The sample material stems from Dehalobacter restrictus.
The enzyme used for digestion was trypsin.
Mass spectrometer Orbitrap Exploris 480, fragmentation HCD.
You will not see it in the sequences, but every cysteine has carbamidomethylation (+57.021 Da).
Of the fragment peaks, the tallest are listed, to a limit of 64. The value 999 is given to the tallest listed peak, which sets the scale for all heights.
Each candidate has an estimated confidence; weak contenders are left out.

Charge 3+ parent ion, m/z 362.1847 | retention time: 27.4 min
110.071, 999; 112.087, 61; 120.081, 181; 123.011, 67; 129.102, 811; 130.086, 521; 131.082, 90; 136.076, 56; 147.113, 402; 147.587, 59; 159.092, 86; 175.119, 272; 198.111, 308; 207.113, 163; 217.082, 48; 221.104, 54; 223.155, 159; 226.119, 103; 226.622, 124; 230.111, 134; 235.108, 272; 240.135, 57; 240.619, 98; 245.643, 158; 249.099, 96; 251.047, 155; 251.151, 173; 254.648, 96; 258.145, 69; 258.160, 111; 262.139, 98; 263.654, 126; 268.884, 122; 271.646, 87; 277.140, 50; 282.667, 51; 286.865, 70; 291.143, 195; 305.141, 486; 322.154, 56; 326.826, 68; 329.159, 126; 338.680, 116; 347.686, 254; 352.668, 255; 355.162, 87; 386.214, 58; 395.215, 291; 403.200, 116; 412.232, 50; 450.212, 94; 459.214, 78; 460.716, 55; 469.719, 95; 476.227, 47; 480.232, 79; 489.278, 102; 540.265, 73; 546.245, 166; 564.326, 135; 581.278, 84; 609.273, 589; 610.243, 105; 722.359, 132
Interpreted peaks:
y1 +K: 147.113
y2 +D: 262.139
b2++ +HR: 147.587
b4 +GE: 480.232
b4++: 240.619
b5 +E: 609.273
b5++: 305.141
b6 +I: 722.359
b8++ +TD: 469.719
y1-H2O: 129.102
y1-NH3: 130.086
b2-NH3: 277.140
b7-H2O++: 403.200
b8-H2O++: 460.716
a5: 581.278
imm. H: 110.071
imm. R-NH3: 112.087
Possible sequences: {"HRGEEITDK": "99%"}
PTMs: none | Formula: C44H73N15O17 | Mass error: +1.3 ppm | Matched intensity: 45% | Protein's organism: Dehalobacter restrictus | Order not shown by the fragments: H1-R2, G3-E4